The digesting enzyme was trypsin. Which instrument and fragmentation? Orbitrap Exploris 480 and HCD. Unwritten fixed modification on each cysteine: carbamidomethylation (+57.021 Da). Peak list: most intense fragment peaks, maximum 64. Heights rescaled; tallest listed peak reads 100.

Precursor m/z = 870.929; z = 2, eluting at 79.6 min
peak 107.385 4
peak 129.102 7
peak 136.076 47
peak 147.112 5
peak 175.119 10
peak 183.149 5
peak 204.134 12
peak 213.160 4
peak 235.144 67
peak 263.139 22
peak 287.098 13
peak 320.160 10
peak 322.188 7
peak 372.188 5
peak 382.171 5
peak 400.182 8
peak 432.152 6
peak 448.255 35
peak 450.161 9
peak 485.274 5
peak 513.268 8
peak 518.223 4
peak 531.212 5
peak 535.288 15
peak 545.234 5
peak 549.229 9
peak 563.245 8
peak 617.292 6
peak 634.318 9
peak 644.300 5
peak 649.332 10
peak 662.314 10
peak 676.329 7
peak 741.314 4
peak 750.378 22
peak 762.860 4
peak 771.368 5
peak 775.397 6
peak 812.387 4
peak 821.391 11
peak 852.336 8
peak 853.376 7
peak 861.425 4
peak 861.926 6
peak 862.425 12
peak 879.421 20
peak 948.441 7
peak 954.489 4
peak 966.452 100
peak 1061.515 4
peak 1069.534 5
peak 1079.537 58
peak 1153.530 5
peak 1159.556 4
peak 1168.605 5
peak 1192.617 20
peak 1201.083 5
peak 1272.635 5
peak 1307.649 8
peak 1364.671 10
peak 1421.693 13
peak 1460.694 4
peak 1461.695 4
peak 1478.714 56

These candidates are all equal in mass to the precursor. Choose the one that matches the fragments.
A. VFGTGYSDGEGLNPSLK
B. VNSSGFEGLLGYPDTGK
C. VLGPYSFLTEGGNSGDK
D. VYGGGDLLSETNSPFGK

Candidate D.

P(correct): 99%
Assigned peaks: y1+ = 147.112, y2+ = 204.134, y4+ = 448.255, y5+ = 535.288, y6+ = 649.332, y7+ = 750.378, y8+ = 879.421, y9+ = 966.452, y10+ = 1079.537, y11+ = 1192.617, y12+ = 1307.649, y13+ = 1364.671, y14+ = 1421.693, y15+ = 1478.714, y16++ = 821.391, b2+ = 263.139, b3+ = 320.160, b6+ = 549.229, b7+ = 662.314, b8+ = 775.397, b9+ = 862.425, y1-H2O+ = 129.102, y9-H2O+ = 948.441, y15-H2O+ = 1460.694, y15-NH3+ = 1461.695, y16-H2O++ = 812.387, b7-H2O+ = 644.300, a2+ = 235.144, a7+ = 634.318, prec-H2O++ = 861.926, int(GGGD) = 287.098, int(TNSP) = 400.182, imm(Y) = 136.076